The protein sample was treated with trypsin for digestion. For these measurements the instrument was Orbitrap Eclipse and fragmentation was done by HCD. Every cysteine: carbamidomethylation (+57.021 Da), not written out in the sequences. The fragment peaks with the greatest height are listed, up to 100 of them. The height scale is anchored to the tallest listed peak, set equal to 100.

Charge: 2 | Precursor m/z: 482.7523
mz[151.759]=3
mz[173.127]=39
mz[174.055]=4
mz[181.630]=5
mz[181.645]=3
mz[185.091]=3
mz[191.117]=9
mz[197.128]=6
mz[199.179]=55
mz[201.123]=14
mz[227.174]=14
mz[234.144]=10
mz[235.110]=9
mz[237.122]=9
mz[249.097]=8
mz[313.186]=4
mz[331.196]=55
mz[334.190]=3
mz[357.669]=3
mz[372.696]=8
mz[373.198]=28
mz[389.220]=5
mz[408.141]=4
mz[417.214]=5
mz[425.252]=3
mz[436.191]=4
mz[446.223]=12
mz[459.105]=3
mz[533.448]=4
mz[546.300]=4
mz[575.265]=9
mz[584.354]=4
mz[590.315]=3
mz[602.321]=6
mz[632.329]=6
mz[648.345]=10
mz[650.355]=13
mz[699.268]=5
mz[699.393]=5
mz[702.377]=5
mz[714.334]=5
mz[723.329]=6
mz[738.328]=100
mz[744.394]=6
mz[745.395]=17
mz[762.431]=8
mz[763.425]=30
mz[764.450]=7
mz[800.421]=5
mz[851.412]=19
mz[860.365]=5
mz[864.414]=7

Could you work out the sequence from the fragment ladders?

The 2+ precursor at m/z 482.7523 corresponds to a neutral mass of 963.490 Da.

y ladder, starting at 19.018 for water plus a proton, read from the C-terminus:
y2 234.144: +215.126 = a gap that fits K + S (order open)
y3 331.196: +97.052 = P
y4 446.223: +115.027 = D
y5 575.265: +129.042 = E
y6 738.328: +163.063 = Y
y7 851.412: +113.084 = L/I
Last y -> MH+ (whole peptide): 113.09 = L/I

Sequence with mass gaps: LLYEDP[gap 215.126]. Leu and Ile weigh the same, so both are written L.

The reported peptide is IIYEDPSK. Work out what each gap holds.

SK weighs 215.127, for the gap of 215.126.
The peptide's calculated mass is 963.491 Da.

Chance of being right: 99%
Labelled peaks: 738.328 = y6, 199.179 = a2, 331.196 = y3, 851.412 = y7, 227.174 = b2, 446.223 = y4, 234.144 = y2, 575.265 = y5, 313.186 = y3-H2O, 408.141 = int(YED), 185.091 = int(PS)